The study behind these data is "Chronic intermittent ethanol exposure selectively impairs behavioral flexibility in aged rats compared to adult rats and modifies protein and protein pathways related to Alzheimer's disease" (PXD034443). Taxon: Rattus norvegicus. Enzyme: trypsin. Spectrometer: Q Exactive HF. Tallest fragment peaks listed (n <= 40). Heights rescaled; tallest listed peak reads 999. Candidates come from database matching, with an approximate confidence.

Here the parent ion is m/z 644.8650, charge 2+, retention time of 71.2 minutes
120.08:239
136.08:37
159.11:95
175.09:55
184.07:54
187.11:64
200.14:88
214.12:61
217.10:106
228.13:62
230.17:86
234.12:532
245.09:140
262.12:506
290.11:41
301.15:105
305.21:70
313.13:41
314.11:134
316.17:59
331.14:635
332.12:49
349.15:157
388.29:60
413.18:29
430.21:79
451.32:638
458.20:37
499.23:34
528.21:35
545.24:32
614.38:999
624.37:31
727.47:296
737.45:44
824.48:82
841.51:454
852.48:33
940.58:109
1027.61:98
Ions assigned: 451.32 (y1) | 614.38 (y2) | 727.47 (y3) | 841.51 (y4) | 940.58 (y5) | 1027.61 (y6) | 262.12 (b2) | 349.15 (b3) | 824.48 (y4-NH3) | 245.09 (b2-NH3) | 331.14 (b3-H2O) | 332.12 (b3-NH3) | 430.21 (b4-H2O) | 545.24 (b5-NH3) | 234.12 (a2) | 159.11 (int SV-CO) | 187.11 (int SV) | 200.14 (int NL-CO) | 214.12 (int VN) | 228.13 (int NL) | 301.15 (int SVN) | 120.08 (F immonium) | 136.08 (Y immonium) | 305.21 (intact tag)
Top candidate: NFSVNLYK[TMTpro]
Estimated probability: 99%
Mods: a TMTpro tag on K8; Elemental formula: C54[13C]7H94N12[15N]2O16; Calculated monoisotopic mass: 1287.7148 Da; Share of listed intensity explained: 86%; Measured neutral mass: 1287.715 Da; Stretches of unproven order: N1-F2